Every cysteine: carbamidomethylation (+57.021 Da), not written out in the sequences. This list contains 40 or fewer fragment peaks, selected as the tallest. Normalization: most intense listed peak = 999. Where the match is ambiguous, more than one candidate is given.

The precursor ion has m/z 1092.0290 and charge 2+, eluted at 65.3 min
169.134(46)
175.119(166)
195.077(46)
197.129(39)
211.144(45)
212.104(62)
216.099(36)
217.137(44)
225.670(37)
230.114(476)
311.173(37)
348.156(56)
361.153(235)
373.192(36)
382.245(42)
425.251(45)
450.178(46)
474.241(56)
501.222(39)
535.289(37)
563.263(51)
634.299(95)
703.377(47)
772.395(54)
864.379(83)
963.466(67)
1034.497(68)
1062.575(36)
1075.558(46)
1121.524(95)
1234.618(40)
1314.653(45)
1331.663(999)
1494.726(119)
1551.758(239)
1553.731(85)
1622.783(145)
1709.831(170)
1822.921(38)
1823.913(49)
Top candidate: TQMLSAGYPLSAVTEALCDR, probability 99%
Modified residues: only the fixed ones
Monoisotopic mass: 2182.0398 Da
Cleavages seen: 16 of 19
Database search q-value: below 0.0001
Protein's organism: Streptomyces peucetius
Fragment ions: 1331.663 = y12 | 230.114 = b2 | 1551.758 = y14 | 361.153 = b3 | 1709.831 = y16 | 175.119 = y1 | 1622.783 = y15 | 1494.726 = y13 | 1121.524 = y10 | 634.299 = y5 | 864.379 = y7 | 1034.497 = y9 | 963.466 = y8 | 212.104 = b2-H2O | 474.241 = b4 | 563.263 = y4 | 1823.913 = y17 iso1 | 450.178 = y3 | 1314.653 = y12-NH3 | 211.144 = int PL | 1234.618 = y11 | 1822.921 = y17 | 216.099 = int SAG | 373.192 = int QML

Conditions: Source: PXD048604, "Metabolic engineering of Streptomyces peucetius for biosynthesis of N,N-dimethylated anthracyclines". The analysed material came from Streptomyces peucetius subsp. caesius. Proteolysis was carried out with trypsin. Fragment spectra were generated by HCD and measured on Q Exactive HF.